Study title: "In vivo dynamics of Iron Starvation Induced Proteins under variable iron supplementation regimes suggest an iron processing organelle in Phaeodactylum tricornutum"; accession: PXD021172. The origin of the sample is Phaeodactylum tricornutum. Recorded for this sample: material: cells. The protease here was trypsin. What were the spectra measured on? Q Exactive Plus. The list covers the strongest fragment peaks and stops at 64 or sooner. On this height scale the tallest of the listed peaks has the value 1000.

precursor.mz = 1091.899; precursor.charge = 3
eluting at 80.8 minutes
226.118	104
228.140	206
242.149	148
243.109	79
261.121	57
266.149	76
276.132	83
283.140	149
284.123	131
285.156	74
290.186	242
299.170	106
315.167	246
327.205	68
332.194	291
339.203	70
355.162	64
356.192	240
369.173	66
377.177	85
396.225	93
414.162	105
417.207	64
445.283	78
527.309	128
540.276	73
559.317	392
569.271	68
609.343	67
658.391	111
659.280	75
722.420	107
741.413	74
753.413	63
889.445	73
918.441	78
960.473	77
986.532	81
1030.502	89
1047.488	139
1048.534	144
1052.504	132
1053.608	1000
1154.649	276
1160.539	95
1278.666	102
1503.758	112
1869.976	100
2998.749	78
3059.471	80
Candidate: INQETE(cam)FQIGQVLNVDSFTPGQLVNIQGK (0.15); or INQE(cam)TEFQIGQVLNVDSFTPGQLVNIQGK (0.15)
The site of the modification is ambiguous.
Peak annotations (first sequence):
| m/z | ion |
|---|---|
| 332.194 | y3 |
| 445.283 | y4 |
| 559.317 | y5 |
| 658.391 | y6 |
| 1053.608 | y10 |
| 527.309 | y10 2+ |
| 1154.649 | y11 |
| 1503.758 | y14 |
| 356.192 | b3 |
| 1047.488 | b8 |
| 1160.539 | b9 |
| 315.167 | y3-NH3 |
| 242.149 | internal-QI |
| 243.109 | internal-NQ |
| 283.140 | internal-PGQ |
| 285.156 | internal-GQV |
| 299.170 | internal-QIG |
| 327.205 | internal-VLN |
| 396.225 | internal-PGQL |